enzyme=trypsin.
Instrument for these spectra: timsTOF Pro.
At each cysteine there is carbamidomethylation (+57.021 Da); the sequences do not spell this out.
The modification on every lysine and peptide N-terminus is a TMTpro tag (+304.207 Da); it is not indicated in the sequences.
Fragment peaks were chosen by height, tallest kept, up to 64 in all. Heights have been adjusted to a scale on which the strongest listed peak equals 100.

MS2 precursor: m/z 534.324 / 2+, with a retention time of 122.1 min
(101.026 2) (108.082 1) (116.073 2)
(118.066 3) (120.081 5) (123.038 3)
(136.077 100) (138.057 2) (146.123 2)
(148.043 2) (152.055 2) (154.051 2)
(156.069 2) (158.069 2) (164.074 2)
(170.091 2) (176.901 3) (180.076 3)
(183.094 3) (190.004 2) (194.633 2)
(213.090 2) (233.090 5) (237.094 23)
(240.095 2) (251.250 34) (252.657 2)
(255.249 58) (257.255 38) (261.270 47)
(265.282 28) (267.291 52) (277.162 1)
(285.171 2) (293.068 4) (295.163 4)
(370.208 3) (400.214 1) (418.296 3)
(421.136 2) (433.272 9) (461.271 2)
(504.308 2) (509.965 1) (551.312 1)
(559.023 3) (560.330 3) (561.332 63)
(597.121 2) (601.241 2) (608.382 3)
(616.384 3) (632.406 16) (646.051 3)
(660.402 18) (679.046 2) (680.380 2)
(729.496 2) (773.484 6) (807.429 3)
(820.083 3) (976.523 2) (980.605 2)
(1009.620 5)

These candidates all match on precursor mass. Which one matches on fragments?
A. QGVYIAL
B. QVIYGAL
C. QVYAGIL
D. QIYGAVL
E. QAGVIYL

Which one? E, QAGVIYL. Number of matched b and y ions: 1 for A, 1 for B, 1 for C, 1 for D and 6 for E.

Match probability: 85%
Peak annotations: Imm-Y = 136.077 | y2 = 295.163 | b1 = 433.272 | b2 = 504.308 | b3 = 561.332 | a4 = 632.406 | b4 = 660.402 | b5 = 773.484